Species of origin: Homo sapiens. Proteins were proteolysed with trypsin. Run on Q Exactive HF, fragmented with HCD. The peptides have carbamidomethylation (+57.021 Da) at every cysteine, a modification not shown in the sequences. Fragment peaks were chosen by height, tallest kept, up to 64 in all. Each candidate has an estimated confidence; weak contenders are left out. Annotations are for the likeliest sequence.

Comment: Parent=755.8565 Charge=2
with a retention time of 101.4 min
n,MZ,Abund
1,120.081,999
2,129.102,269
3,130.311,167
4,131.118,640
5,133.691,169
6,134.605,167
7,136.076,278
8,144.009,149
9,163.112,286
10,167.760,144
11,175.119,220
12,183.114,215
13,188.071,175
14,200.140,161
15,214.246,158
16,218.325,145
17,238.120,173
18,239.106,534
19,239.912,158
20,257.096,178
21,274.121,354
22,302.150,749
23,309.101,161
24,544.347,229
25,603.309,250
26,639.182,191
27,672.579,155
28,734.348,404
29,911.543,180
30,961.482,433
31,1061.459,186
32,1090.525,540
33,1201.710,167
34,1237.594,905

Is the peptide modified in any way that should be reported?
No, nothing to report.

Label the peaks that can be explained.
175.119 y1 +R, 603.309 y5, 734.348 y6 +M, 961.482 y8 +NL, 1090.525 y9 +E, 1237.594 y10 +F, 274.121 b2 +LC, 120.081 imm(F)

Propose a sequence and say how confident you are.
LCFENLMEGIER (99%)

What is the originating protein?
Exportin-7 (XPO7, Q9UIA9), residues 1037 to 1048.

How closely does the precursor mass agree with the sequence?
Calc. m/z 755.8551, error +1.9 ppm.